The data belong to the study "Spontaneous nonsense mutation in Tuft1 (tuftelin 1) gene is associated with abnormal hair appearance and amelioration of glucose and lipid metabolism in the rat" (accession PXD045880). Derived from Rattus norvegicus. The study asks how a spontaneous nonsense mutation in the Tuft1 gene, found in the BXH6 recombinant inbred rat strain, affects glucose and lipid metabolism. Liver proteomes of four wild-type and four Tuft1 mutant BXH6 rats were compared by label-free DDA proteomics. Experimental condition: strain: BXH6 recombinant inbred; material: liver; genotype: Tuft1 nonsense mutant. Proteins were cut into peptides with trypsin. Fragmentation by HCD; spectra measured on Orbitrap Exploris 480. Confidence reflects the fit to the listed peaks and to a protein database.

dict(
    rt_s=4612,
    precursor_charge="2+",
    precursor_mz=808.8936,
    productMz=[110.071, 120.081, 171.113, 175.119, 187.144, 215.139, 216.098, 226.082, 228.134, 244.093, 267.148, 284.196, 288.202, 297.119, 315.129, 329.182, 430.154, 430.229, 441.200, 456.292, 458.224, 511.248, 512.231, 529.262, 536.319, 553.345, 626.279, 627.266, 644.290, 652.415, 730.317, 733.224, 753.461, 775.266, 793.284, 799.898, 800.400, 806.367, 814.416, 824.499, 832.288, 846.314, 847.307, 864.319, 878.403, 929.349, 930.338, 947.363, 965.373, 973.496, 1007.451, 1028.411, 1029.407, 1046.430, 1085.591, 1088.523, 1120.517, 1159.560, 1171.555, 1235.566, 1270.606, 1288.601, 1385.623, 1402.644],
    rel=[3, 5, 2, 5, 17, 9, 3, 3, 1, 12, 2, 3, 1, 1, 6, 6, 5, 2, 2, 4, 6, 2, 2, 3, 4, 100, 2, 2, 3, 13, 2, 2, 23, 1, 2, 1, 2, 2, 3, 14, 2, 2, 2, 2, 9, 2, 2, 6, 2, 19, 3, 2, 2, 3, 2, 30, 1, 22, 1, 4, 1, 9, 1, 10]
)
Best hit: TLNEADC[+45.9877]ATVPPAIR
Confidence: near certain
Modified residues: methylthio (MMTS) blocking on C7
Precursor error: +1.8 ppm
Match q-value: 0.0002
From protein: Succinate dehydrogenase [ubiquinone] flavoprotein subunit, mitochondrial (Sdha, Q920L2)
Organism: Rattus norvegicus
Observed mass: 1615.773 Da
Fragment annotation:
- y1, 175.119
- a2, 187.144
- b2, 215.139
- int NE-CO, 216.098
- int NE-H2O, 226.082
- int LN, 228.134
- int NE, 244.093
- y2, 288.202
- int NEA-H2O, 297.119
- int NEA, 315.129
- b3, 329.182
- int NEAD, 430.154
- a4, 430.229
- b4-NH3, 441.200
- y4, 456.292
- b4, 458.224
- b5-H2O, 511.248
- b5-NH3, 512.231
- b5, 529.262
- y5-NH3, 536.319
- y5, 553.345
- b6-H2O, 626.279
- b6-NH3, 627.266
- b6, 644.290
- y6, 652.415
- y7, 753.461
- b7, 793.284
- y8, 824.499
- b8-H2O, 846.314
- b8, 864.319
- b9-H2O, 947.363
- b9, 965.373
- y9, 973.496
- b10-H2O, 1046.430
- y10, 1088.523
- y11, 1159.560
- y12, 1288.601
- y13-NH3, 1385.623
- y13, 1402.644